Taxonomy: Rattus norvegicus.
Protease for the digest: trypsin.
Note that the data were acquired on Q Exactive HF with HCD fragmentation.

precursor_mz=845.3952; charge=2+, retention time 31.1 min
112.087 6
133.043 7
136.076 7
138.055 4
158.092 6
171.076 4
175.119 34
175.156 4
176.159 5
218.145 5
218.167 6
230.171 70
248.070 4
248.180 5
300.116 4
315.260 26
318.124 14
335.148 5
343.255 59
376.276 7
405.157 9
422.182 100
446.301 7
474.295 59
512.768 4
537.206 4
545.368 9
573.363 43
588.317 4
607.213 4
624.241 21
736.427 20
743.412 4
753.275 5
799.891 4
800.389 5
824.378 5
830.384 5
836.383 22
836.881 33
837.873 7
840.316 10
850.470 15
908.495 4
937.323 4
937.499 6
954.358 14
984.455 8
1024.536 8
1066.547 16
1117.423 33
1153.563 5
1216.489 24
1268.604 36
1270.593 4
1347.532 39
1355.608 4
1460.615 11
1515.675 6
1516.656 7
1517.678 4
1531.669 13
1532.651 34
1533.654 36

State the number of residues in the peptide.
Length: 12 residues.

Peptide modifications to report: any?
Yep: a TMT 6/10/11-plex tag on the N-terminus and carbamidomethylation on C11.

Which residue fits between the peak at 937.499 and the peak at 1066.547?
A gap of 129.048 fits glutamate (E), residue mass 129.043.

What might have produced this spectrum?
(tmt)-LMVYNSESDSC(cam)R [high, 99%]

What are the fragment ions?
imm R-NH3: 112.087
imm C(cam): 133.043
imm Y: 136.076
y1-NH3: 158.092
y1: 175.119
whole tag: 230.171
internal-SC(cam): 248.070
a1: 315.260
y2-NH3: 318.124
y2: 335.148
b1: 343.255
y3-NH3: 405.157
y3: 422.182
a2: 446.301
b2: 474.295
y4: 537.206
a3: 545.368
b3: 573.363
y5-NH3: 607.213
y5: 624.241
b4: 736.427
parent-H2O++: 836.383
parent-NH3++: 836.881
y7: 840.316
b5: 850.470
b6: 937.499
y8: 954.358
b7: 1066.547
y9: 1117.423
y10: 1216.489
b9: 1268.604
y11: 1347.532
b11: 1515.675

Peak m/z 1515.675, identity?
For m/z 1515.675, the assignment is b11: the first 11 residues (LMVYNSESDSC), charge 1+.

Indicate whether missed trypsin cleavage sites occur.
Missed sites: 0.

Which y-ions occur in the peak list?
y1, y2, y3, y4, y5, y7, y8, y9, y10 and y11.